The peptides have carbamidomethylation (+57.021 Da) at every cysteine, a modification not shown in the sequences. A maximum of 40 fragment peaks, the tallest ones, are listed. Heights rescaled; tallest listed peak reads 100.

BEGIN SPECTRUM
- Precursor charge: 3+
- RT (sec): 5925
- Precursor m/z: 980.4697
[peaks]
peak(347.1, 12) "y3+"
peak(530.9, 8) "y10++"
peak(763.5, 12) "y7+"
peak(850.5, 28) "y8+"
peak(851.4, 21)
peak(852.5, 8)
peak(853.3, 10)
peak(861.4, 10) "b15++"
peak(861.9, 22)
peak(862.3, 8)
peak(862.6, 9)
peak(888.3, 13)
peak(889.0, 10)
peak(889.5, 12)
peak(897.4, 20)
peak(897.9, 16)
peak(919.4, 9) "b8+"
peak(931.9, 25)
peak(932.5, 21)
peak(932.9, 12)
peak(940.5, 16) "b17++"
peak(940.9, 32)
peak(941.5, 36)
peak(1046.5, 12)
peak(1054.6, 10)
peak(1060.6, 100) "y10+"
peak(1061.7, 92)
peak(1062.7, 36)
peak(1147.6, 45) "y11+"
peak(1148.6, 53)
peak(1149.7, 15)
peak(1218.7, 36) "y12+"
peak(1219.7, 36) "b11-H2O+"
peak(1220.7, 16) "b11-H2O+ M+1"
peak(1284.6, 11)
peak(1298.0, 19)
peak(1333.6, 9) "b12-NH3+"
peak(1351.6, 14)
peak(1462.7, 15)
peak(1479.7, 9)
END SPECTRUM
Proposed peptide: MHLASTDYGNFLQNEASPISTTTLAEK - good
Modified residues: none
Chemical formula: C127H199N33O45S
Share of listed intensity explained: 37%
Bonds covered: 7 of 26
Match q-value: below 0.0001
From protein: V-type proton ATPase subunit (AB1Y20_019006, A0AB34JRY3)
Residues: 42-68
Measured neutral mass: 2938.387 Da

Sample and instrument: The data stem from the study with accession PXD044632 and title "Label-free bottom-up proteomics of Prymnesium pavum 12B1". Taxonomy: Prymnesium parvum. Recorded for this sample: strain: 12B1; material: lyophilized cell pellet; extract: tryptic peptides (urea/SDS lysate). Digestion protease: trypsin. Fragmentation: CID; instrument: Orbitrap Fusion. Fragment m/z values are accurate only to about 0.5.